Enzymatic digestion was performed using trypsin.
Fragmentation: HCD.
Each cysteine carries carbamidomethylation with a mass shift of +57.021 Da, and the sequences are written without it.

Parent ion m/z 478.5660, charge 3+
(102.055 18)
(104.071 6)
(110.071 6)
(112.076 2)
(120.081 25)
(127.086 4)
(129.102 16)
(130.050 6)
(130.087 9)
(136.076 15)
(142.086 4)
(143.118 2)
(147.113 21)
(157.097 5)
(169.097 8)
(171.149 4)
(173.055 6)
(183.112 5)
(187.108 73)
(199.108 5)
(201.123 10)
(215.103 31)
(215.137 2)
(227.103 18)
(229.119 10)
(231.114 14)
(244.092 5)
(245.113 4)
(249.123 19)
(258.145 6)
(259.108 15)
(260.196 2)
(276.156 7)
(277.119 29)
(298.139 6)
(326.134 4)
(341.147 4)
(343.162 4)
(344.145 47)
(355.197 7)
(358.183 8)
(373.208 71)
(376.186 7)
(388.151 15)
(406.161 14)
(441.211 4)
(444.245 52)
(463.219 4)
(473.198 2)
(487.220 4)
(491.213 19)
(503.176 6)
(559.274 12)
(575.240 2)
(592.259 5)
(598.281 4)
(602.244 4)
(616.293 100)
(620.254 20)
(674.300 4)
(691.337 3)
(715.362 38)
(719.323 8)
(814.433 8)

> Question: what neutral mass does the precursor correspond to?
It is 1432.676 Da, since (m/z − 1.00728) × 3 gives that value.

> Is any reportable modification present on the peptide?
Nope.

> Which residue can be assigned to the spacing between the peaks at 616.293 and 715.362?
Here the gap is 99.069, a match for valine (V) with its residue mass of 99.068.

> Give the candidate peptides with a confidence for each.
DVEFEVVGDAPEK
Certainty: 99%

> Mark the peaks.
102.055 is Imm-E, 120.081 is Imm-F, 129.102 is y(1)-H2O, 130.087 is y(1)-NH3, 147.113 is y(1), 157.097 is internal VG, 169.097 is internal AP, 173.055 is internal GD, 187.108 is y(3)²⁺, 199.108 is internal PE-CO, 201.123 is internal VE-CO, 215.103 is b(2), 227.103 is internal PE, 229.119 is internal VE, 244.092 is internal GDA, 249.123 is internal EF-CO, 258.145 is y(2)-H2O, 259.108 is internal EF-H2O, 276.156 is y(2), 277.119 is internal EF, 298.139 is internal APE, 326.134 is b(3)-H2O, 341.147 is internal GDAP, 343.162 is internal VGDA, 344.145 is b(3), 355.197 is y(3)-H2O, 358.183 is y(7)²⁺, 373.208 is y(3), 376.186 is internal VEF, 388.151 is internal EFE-H2O, 406.161 is internal EFE, 444.245 is y(4), 463.219 is a(4), 473.198 is b(4)-H2O, 491.213 is b(4), 559.274 is y(5), 592.259 is a(5), 598.281 is y(6)-H2O, 602.244 is b(5)-H2O, 616.293 is y(6), 620.254 is b(5), 715.362 is y(7), 719.323 is b(6), 814.433 is y(8)

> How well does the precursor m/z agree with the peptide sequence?
Calculated m/z 478.5647 implies an error of +2.8 ppm.